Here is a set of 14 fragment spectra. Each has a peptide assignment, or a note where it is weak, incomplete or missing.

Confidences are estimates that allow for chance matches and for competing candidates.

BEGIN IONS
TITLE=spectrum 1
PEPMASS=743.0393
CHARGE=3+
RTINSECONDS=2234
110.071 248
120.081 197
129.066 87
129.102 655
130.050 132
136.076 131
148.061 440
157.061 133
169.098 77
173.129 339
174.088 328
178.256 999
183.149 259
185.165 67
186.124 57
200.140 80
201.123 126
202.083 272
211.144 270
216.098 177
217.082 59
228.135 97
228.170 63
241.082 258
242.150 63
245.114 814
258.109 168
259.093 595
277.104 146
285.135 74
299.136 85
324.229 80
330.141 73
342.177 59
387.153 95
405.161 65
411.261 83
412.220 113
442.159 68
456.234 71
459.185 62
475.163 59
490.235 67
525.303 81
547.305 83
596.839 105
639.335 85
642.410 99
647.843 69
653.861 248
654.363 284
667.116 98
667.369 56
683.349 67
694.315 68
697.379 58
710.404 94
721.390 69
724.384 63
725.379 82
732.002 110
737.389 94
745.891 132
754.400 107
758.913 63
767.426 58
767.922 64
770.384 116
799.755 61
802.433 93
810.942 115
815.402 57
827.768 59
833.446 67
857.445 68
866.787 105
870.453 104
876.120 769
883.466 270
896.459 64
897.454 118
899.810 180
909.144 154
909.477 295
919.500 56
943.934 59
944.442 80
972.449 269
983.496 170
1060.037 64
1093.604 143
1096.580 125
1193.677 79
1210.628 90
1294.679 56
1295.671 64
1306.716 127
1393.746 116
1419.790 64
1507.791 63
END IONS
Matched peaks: 130.05 y1-H2O; 148.06 y1; 174.09 a2; 202.08 b2; 259.09 y2-H2O; 277.10 y2; 299.14 b3; 324.23 int PLL; 330.14 int NSQ; 342.18 int NIN; 387.15 y3-H2O; 405.16 y3; 411.26 int SPLL; 412.22 b4; 459.19 int NSQE; 475.16 y4-NH3; 525.30 b5; 639.34 b12-NH3++; 647.84 b12++; 683.35 int PRSNID; 697.38 b13++; 745.89 b14-NH3++; 754.40 b14++; 802.43 b15-NH3++; 810.94 b15++; 1294.68 b12; 1393.75 b13; 1507.79 b14
Shortlist:
#1 NSPLLSPRSNIDVNINSQEE as its M+1 isotope, probability 99%
Modified residues: none
Matched intensity: 25%
Organism: Homo sapiens

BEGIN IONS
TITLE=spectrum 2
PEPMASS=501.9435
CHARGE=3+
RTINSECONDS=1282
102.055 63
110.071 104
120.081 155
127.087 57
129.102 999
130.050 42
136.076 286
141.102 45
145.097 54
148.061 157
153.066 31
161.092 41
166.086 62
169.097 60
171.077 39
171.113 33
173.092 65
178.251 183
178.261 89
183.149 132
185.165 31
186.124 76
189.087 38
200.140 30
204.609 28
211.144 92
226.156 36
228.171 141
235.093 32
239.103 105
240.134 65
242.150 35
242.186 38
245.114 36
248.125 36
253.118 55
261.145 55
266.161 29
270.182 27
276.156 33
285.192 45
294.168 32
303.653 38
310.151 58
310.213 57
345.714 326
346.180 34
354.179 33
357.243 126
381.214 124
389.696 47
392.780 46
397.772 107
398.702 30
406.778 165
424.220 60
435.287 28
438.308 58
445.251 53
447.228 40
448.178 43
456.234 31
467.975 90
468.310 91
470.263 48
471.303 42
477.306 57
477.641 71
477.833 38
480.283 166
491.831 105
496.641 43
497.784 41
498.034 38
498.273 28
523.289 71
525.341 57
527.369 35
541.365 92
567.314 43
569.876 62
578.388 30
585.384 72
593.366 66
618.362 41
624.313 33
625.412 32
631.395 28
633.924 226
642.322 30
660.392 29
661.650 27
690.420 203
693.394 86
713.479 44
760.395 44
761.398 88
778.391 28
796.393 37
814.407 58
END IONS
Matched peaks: 110.07 immonium H; 120.08 immonium F; 145.10 a2; 166.09 y1; 173.09 b2; 253.12 y2; 261.15 b5-H2O++; 310.15 b3; 310.21 int PIV; 345.71 y6++; 381.21 y3; 398.70 b8-H2O++; 438.31 int PIVK; 447.23 b9-H2O++; 456.23 b9++; 480.28 y4; 525.34 int PIVKS; 593.37 y5; 690.42 y6; 796.39 b8-H2O; 814.41 b8
Shortlist:
#1 ATHKTSTSPIVKSF, probability 99%
Modified residues: none
Matched intensity: 24%

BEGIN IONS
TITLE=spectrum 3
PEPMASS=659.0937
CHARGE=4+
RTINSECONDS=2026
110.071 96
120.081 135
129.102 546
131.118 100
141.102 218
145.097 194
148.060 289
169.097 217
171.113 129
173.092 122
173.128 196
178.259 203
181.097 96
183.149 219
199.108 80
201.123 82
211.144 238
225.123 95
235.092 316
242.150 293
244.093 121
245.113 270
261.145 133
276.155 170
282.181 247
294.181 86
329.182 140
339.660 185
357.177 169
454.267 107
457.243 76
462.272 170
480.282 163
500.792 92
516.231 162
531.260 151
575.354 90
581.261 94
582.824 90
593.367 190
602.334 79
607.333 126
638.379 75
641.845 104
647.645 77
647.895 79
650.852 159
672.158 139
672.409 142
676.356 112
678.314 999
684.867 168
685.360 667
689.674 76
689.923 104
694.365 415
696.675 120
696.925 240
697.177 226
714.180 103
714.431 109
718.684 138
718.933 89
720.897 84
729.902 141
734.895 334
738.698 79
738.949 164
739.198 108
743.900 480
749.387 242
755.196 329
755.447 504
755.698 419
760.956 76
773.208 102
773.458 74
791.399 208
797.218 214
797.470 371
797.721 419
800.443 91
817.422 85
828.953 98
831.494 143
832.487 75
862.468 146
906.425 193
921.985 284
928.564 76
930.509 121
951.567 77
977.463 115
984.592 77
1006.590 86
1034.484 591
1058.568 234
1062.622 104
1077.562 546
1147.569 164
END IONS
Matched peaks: 145.10 a2; 148.06 y1; 173.09 b2; 242.15 int LGA; 244.09 int GAD; 276.16 y2; 339.66 y6++; 357.18 int LGAD; 531.26 int PSSMK; 581.26 y5; 607.33 b12++; 641.85 b13-H2O++; 650.85 b13++; 678.31 y6; 685.36 b14-H2O++; 694.37 b14++; 734.90 b15-H2O++; 743.90 b15++; 791.40 y7; 800.44 b16++; 828.95 b17++; 906.43 y8; 921.99 b19++; 977.46 y9; 1034.48 y10; 1147.57 y11
Shortlist:
#1 TAKATPRLASTN(deam)SSVLGADLPSSMKE, probability 85%
Modified residues: deamidation on N12
Matched intensity: 36%
Organism: Homo sapiens

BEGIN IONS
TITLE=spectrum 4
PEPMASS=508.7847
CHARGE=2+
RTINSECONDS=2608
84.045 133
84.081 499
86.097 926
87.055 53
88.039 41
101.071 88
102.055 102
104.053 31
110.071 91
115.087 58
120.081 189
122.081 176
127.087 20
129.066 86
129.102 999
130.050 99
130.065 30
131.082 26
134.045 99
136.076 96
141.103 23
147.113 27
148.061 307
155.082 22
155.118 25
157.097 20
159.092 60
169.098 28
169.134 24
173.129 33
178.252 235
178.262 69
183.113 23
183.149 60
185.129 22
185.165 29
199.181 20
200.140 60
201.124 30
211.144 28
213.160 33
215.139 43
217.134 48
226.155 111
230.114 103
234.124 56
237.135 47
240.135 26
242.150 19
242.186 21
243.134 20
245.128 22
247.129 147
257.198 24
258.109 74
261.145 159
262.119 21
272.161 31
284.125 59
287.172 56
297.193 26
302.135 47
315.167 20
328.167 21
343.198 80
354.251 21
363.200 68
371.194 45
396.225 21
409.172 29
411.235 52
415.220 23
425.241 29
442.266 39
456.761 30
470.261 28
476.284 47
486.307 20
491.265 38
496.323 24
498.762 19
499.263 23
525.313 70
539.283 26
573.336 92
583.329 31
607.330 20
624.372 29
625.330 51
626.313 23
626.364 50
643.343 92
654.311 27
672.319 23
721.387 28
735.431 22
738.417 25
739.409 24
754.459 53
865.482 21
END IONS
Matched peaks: 84.05 immonium E-H2O; 86.10 immonium L/I; 87.06 immonium N; 101.07 immonium Q; 102.06 immonium E; 130.05 y1-H2O; 148.06 y1; 230.11 b2; 243.13 y2-H2O; 261.15 y2; 315.17 int NSL; 343.20 b3; 425.24 b4-NH3; 442.27 b4; 539.28 b5-NH3; 625.33 b6-H2O; 626.31 b6-NH3; 643.34 b6; 738.42 b7-H2O
Shortlist:
#1 TQLVNSLLE, probability 99%
Modified residues: none
Matched intensity: 31%
Organism: Homo sapiens

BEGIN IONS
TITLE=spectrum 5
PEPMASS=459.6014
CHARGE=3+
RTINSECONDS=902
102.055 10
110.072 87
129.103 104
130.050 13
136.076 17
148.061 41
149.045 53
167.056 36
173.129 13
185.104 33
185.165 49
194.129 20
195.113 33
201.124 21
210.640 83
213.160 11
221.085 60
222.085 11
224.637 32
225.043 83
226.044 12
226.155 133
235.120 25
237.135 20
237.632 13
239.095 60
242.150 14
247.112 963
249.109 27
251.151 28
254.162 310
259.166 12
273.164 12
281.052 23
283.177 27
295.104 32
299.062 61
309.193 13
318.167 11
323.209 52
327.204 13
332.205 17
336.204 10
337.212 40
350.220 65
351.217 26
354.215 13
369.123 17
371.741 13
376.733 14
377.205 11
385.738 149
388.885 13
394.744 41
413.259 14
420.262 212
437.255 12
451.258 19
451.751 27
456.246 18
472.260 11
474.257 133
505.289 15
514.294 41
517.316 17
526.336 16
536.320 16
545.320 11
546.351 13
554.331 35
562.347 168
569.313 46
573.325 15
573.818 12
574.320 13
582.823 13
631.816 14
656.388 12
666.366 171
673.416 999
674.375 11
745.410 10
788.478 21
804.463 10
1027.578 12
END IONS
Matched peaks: 102.06 immonium E; 110.07 immonium H; 130.05 y1-H2O; 148.06 y1; 185.17 a2; 213.16 b2; 237.63 y4++; 249.11 y2; 332.21 b3-H2O; 350.22 b3; 377.21 y3; 388.89 y11+++; 437.26 y8++; 456.25 y4-H2O; 474.26 y4; 505.29 y10-H2O++; 514.29 y10++; 573.33 y5; 573.82 y11-H2O++; 574.32 y11-H2O++ isotope; 582.82 y11++; 674.38 y6; 745.41 y7; 1027.58 y10
Shortlist:
#1 VLHPGKATVPKTE, probability 90%
Modified residues: none
Matched intensity: 13%
Organism: Homo sapiens

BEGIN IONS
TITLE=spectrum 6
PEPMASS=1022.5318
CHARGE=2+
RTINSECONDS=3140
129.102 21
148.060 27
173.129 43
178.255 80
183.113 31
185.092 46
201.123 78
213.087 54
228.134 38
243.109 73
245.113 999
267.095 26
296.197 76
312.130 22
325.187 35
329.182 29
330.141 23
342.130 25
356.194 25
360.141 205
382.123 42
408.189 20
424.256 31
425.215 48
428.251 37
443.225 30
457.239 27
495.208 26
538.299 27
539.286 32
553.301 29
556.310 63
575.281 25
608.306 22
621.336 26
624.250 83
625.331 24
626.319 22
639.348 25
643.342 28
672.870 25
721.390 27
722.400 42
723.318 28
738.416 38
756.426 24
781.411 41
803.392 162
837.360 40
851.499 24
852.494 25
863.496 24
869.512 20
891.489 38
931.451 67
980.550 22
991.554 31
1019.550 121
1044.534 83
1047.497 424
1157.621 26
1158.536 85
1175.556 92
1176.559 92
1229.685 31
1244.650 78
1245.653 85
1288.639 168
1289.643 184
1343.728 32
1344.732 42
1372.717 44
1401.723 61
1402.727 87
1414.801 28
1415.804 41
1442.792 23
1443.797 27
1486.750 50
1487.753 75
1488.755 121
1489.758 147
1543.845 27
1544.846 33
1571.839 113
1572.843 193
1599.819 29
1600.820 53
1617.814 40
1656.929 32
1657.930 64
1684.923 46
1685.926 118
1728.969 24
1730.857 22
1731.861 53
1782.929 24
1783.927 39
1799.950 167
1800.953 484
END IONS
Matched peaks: 148.06 y1; 173.13 a2; 183.11 b2-H2O; 185.09 int DP-CO; 201.12 b2; 213.09 int DP; 228.13 int IN; 243.11 int NQ; 245.11 y2; 296.20 b3-H2O; 312.13 int NQS-H2O; 325.19 int PLN; 329.18 int TIN; 330.14 int NQS; 342.13 y3-H2O; 356.19 int INQ; 360.14 y3; 424.26 int PLNV; 428.25 b4; 443.23 int INQS; 457.24 int TINQ; 538.30 b5-H2O; 539.29 b5-NH3; 556.31 b5; 575.28 int PLNVE(na); 624.25 y5; 625.33 b6-H2O; 626.32 b6-NH3; 643.34 b6; 723.32 y6; 738.42 b7-H2O; 756.43 b7; 837.36 y7; 851.50 b8-H2O; 869.51 b8; 980.55 b9-NH3; 1047.50 y9; 1158.54 y10-NH3; 1175.56 y10; 1176.56 y10 isotope; 1288.64 y11; 1289.64 y11 isotope; 1401.72 y12; 1402.73 y12 isotope; 1488.76 y13; 1489.76 y13 isotope; 1543.85 a14; 1544.85 a14 isotope; 1571.84 b14; 1572.84 b14 isotope; 1656.93 a15; 1684.92 b15; 1730.86 y15; 1782.93 b16-NH3; 1783.93 b16-NH3 isotope; 1799.95 b16
Shortlist:
#1 VTINQSLLQPLNVEIDPE with a sodium ion in place of a proton (+21.982 Da); the site is not settled, probability 90%
Organism: Homo sapiens

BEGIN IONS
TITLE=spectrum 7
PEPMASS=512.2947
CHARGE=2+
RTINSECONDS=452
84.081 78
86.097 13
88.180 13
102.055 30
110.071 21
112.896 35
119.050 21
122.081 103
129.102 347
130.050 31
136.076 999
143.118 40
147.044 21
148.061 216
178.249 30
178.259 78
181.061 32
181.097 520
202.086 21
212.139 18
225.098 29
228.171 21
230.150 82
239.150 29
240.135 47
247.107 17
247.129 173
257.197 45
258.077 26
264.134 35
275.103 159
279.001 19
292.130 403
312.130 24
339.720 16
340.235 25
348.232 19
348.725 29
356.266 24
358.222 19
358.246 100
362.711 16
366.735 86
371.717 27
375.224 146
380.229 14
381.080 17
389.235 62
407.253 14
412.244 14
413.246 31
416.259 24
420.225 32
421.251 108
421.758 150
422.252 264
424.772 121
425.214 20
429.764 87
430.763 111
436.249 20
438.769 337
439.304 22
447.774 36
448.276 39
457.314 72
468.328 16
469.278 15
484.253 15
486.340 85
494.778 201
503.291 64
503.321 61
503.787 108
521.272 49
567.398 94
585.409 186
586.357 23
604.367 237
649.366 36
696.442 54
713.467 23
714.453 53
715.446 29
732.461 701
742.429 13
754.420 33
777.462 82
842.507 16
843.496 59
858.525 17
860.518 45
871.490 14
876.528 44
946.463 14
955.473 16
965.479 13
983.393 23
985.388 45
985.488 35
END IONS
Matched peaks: 84.08 immonium K-NH3; 102.06 immonium E; 130.05 y1-H2O; 136.08 immonium Y; 148.06 y1; 212.14 int KT-H2O; 228.17 int KV; 230.15 int KT; 247.13 y2; 257.20 int KK; 264.13 a2; 275.10 b2-NH3; 292.13 b2; 340.24 int KTK-H2O; 356.27 int KKV; 358.22 y6-NH3++; 358.25 int KTK; 366.74 y6++; 375.22 y3; 380.23 b6-H2O++; 389.24 b6++; 420.23 b3; 421.76 y7-H2O++; 422.25 y7-NH3++; 429.76 b7-H2O++; 430.76 y7++; 438.77 b7++; 457.31 int TKKV; 486.34 int KTKK; 503.29 precursor-H2O++; 503.32 y4; 503.79 precursor-NH3++; 521.27 b4; 586.36 y5-H2O; 604.37 y5; 649.37 b5; 714.45 y6-H2O; 732.46 y6; 777.46 b6; 842.51 y7-H2O; 843.50 y7-NH3; 858.53 b7-H2O; 860.52 y7; 876.53 b7
Shortlist:
#1 YQKTKKVE, probability 99%
Modified residues: none
Matched intensity: 66%
Organism: Homo sapiens

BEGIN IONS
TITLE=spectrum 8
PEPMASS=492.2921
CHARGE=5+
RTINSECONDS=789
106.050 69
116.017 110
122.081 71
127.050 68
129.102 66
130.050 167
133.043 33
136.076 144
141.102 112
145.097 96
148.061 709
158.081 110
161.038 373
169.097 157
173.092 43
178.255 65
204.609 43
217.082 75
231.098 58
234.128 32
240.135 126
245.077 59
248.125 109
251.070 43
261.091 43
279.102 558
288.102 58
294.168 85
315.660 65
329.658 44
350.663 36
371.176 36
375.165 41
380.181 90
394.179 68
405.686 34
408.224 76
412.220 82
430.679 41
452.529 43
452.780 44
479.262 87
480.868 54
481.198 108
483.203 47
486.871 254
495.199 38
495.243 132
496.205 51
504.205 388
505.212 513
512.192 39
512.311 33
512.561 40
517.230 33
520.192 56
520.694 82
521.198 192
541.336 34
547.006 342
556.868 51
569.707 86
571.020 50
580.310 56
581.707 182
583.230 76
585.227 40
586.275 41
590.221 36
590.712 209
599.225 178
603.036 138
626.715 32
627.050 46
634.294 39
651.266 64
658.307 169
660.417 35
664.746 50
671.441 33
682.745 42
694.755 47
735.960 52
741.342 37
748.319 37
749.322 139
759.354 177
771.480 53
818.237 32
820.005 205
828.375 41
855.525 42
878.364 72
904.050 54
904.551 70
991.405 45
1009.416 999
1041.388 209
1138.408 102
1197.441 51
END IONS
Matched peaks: 145.10 a2; 173.09 b2; 412.22 b5; 547.01 y15+++; 556.87 y10++; 580.31 b7; 603.04 y17+++; 626.72 y18+++; 627.05 y18+++ isotope; 660.42 y6; 671.44 y12++; 682.75 y20+++; 735.96 y13++; 771.48 y14++; 820.01 y15++; 855.53 y16++; 904.05 y17++; 904.55 y17++ isotope
Shortlist:
#1 TAPAAPAAPAPAEKTPVKKKARKSA, probability 90%
Modified residues: none
Matched intensity: 13%
Organism: Homo sapiens

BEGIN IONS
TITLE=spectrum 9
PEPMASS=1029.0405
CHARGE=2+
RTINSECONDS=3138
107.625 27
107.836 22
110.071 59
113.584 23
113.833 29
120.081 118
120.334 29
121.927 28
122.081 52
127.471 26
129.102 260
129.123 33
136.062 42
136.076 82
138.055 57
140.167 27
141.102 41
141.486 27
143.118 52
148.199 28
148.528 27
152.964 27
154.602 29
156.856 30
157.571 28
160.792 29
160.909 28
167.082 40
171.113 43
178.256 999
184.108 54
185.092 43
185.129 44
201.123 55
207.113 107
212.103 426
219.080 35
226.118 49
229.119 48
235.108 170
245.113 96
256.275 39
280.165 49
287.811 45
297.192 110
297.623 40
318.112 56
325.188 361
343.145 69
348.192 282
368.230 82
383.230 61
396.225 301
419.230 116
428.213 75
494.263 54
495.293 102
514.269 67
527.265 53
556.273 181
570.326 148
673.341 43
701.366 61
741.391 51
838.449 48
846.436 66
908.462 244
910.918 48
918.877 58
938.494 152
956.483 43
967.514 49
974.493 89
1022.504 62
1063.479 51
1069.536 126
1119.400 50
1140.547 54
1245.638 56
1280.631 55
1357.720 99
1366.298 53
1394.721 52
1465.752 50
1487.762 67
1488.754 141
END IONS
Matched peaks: 120.08 immonium F; 207.11 a2; 235.11 b2; 348.19 b3; 419.23 b4; 570.33 y6; 701.37 y7; 846.44 b9; 956.48 b10-H2O; 974.49 b10; 1487.76 b15
Shortlist:
#1 SFLAPSSGVQPTLAMPNIAVG, probability 90%
Modified residues: none
Matched intensity: 17%
Organism: Homo sapiens

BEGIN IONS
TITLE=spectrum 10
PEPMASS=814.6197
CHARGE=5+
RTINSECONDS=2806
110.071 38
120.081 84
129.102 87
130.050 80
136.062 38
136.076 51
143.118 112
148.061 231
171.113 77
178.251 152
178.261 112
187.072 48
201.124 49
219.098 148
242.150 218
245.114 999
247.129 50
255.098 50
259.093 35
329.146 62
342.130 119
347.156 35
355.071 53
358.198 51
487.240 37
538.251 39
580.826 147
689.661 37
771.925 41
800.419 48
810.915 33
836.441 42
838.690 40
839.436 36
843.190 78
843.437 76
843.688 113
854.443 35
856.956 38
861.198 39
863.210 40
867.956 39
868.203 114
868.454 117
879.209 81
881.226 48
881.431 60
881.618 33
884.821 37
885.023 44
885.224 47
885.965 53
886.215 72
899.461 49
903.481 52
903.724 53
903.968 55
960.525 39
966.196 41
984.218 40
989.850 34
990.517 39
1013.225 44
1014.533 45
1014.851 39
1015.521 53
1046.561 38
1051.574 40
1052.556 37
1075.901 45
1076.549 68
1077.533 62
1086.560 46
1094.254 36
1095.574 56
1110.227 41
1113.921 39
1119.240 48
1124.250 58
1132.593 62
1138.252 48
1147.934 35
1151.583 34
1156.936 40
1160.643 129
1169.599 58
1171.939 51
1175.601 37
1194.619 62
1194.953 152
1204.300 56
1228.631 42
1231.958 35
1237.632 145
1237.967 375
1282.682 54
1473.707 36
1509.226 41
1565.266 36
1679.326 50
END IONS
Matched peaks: 120.08 immonium F; 130.05 y1-H2O; 136.08 immonium Y; 143.12 a2; 148.06 y1; 171.11 b2; 242.15 b3; 245.11 y2; 358.20 y3; 487.24 y4; 1013.23 b28+++; 1094.25 b30+++; 1132.59 b31+++; 1175.60 b32+++; 1194.62 b33+++; 1194.95 b33+++ isotope; 1237.63 b34+++; 1237.97 b34+++ isotope
Shortlist:
#1 GLALGAVIASSKKAKRDLIDNSFNRYTFNEDEGELPE as its M+1 isotope, probability 85%
Modified residues: none
Matched intensity: 38%
Organism: Homo sapiens

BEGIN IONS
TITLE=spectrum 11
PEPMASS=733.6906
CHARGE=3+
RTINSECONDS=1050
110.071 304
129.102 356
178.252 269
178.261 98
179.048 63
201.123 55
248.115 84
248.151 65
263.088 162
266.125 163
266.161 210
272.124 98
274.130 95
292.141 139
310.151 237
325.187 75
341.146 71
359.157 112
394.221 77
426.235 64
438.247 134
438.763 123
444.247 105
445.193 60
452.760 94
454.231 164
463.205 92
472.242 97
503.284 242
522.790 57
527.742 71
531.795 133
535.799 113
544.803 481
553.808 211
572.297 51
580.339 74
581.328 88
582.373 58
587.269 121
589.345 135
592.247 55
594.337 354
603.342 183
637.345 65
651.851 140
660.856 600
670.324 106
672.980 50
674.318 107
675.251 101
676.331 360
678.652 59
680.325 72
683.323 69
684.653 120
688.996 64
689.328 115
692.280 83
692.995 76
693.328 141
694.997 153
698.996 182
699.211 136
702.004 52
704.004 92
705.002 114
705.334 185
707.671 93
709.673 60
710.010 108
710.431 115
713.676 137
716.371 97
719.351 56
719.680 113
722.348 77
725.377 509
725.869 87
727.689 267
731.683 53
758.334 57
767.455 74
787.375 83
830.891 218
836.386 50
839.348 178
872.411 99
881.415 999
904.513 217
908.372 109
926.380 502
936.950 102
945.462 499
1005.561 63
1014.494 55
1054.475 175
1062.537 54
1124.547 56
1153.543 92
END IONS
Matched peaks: no ion series assigned
Shortlist: no reliable match

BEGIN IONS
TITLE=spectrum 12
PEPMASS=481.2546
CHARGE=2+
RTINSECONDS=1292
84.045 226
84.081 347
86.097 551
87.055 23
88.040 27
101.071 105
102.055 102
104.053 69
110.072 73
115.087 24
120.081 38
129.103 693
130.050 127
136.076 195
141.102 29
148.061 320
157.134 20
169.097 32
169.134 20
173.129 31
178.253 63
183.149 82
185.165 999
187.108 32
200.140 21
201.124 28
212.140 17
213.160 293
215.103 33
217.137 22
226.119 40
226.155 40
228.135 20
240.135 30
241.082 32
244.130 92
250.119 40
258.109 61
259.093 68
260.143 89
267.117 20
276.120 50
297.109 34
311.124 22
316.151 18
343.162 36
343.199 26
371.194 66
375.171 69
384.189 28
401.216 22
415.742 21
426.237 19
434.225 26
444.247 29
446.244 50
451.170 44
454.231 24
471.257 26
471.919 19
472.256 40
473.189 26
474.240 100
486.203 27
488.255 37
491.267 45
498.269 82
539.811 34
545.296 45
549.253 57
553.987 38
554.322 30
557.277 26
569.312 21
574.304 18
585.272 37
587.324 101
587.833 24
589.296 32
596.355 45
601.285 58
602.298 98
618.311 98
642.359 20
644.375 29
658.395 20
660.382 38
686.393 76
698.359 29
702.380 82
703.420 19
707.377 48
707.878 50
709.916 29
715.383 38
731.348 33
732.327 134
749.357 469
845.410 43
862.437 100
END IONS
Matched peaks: 84.05 immonium E-H2O; 84.08 immonium K-NH3; 86.10 immonium L/I; 88.04 immonium D; 101.07 immonium Q; 102.06 immonium E; 104.05 immonium M; 130.05 y1-H2O; 148.06 y1; 185.17 a2; 187.11 int DV-CO; 200.14 int VQ-CO; 213.16 b2; 215.10 int DV; 228.14 int VQ; 244.13 int KD; 258.11 y2-H2O; 259.09 y2-NH3; 260.14 int MK; 276.12 y2; 343.16 int DVQ; 343.20 int KDV; 375.17 int MKD; 471.26 int KDVQ; 472.26 precursor-H2O++; 473.19 y4-NH3; 474.24 int MKDV; 488.26 int LMKD; 569.31 b5-H2O; 587.32 b5; 601.29 y5-NH3; 618.31 y5; 658.40 a6; 686.39 b6; 731.35 y6-H2O; 732.33 y6-NH3; 749.36 y6; 845.41 y7-NH3; 862.44 y7
Shortlist:
#1 VLMKDVQE, probability 99%
Modified residues: none
Matched intensity: 63%
Organism: Homo sapiens

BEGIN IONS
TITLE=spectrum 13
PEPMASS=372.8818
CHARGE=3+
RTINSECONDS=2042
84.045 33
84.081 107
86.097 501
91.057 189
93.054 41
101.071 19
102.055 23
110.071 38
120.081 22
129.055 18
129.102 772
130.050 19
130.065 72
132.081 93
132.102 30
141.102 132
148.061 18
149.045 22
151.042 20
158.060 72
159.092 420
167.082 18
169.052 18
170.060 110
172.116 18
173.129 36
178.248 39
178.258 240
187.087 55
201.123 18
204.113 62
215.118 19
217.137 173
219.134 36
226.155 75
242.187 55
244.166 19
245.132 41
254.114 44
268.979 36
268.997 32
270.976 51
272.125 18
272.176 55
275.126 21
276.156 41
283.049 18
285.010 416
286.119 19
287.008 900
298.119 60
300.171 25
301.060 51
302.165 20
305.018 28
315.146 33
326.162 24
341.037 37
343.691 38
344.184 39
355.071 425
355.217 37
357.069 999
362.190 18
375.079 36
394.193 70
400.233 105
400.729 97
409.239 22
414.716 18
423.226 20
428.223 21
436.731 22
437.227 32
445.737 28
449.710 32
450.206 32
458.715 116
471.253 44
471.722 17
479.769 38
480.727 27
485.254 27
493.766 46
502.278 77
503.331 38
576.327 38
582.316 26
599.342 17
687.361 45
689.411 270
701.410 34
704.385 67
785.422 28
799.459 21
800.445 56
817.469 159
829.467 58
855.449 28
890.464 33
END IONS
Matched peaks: 84.05 immonium Q-NH3; 84.08 immonium K-NH3; 86.10 immonium L/I; 101.07 immonium Q; 132.10 y1; 159.09 immonium W; 201.12 y2-H2O; 219.13 y2; 272.18 a2; 300.17 b2; 400.23 a3; 400.73 y6-NH3++; 409.24 y6++; 493.77 y7-NH3++; 502.28 y7++; 503.33 y4; 599.34 int QWRK; 689.41 y5; 799.46 y6-H2O; 800.45 y6-NH3; 817.47 y6
Shortlist:
#1 LWQWRKSL, probability 98%
Modified residues: none
Matched intensity: 24%
Organism: Homo sapiens

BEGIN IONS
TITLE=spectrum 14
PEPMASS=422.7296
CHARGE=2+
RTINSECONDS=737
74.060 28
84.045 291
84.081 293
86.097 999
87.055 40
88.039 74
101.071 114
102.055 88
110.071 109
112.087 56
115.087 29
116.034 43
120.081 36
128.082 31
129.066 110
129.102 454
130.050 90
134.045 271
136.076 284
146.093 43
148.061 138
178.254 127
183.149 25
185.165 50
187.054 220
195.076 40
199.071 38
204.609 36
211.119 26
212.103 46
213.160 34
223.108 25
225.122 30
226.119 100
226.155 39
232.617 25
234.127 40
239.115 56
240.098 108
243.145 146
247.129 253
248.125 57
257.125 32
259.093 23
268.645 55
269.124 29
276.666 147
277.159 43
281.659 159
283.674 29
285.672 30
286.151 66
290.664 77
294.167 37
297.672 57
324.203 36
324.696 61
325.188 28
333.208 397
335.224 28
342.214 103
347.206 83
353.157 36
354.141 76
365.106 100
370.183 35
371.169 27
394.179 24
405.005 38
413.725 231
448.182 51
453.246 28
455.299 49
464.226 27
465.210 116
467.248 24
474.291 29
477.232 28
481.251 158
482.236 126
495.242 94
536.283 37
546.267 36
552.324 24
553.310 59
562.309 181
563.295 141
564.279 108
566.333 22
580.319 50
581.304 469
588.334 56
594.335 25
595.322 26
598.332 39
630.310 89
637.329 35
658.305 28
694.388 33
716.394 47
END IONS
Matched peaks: 84.05 immonium Q-NH3; 84.08 immonium K-NH3; 86.10 immonium L/I; 87.06 immonium N; 88.04 immonium D; 101.07 a1; 116.03 y1-H2O; 134.05 y1; 239.12 b2-H2O; 240.10 b2-NH3; 247.13 y2; 257.13 b2; 290.66 b5-H2O++; 342.21 int NKV; 347.21 b6-H2O++; 353.16 b3-H2O; 354.14 b3-NH3; 371.17 b3; 413.73 precursor-H2O++; 455.30 int NKVL; 474.29 y4; 481.25 b4-H2O; 482.24 b4-NH3; 580.32 b5-H2O; 581.30 b5-NH3; 588.33 y5; 598.33 b5; 694.39 b6-NH3; 716.39 y6
Shortlist:
#1 QQNKVLD, probability 99%
Modified residues: none
Matched intensity: 45%

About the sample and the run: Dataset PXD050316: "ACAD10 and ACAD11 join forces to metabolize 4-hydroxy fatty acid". The origin of the sample is Homo sapiens. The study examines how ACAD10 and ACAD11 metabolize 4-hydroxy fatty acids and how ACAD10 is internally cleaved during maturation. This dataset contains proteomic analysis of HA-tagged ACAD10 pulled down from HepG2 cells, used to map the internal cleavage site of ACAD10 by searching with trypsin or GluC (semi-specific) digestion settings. Recorded for this sample: material: cell lysate affinity pull-down; extract: anti-HA pull-down. Enzyme used for proteolysis: Glu-C. The fragmentation method was HCD, and the measurements were made on Orbitrap Fusion Lumos.